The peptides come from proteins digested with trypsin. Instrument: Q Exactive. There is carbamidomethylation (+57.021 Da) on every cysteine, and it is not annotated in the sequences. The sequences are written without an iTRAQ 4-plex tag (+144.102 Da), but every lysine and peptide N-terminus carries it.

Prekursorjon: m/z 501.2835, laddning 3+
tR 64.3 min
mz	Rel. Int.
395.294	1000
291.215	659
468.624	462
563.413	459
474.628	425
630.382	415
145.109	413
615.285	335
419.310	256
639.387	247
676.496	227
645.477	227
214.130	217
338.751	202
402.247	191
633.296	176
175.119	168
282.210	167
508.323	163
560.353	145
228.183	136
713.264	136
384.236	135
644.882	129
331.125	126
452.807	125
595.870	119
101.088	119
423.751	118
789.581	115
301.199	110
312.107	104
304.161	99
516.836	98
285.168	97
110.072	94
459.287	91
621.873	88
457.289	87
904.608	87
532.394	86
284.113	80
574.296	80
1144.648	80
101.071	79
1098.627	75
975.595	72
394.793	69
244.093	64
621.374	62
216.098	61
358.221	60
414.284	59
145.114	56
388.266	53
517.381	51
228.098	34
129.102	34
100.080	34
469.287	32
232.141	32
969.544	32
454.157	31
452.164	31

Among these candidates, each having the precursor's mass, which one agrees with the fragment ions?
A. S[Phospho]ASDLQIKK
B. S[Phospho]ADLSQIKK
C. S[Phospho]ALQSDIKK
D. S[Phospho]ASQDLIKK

D, that is, S[Phospho]ASQDLIKK. Matched b and y fragment ions: 9 for A, 8 for B, 8 for C and 14 for D.

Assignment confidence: 99%
Fragment annotation:
101.071: imm. Q
145.109: cleaved tag
216.098: internal SQ
244.093: internal QD
282.210: y2(2+)
284.113: a1
285.168: b2-H3PO4
291.215: y1
312.107: b1
331.125: internal SQD
338.751: y3(2+)
395.294: y4(2+)
452.164: b3-H2O
452.807: y5(2+)
468.624: precursor-H3PO4(3+)
508.323: y6-NH3(2+)
516.836: y6(2+)
560.353: y7(2+)
563.413: y2
595.870: y8(2+)
615.285: b5-H3PO4
676.496: y3
713.264: b5
789.581: y4
904.608: y5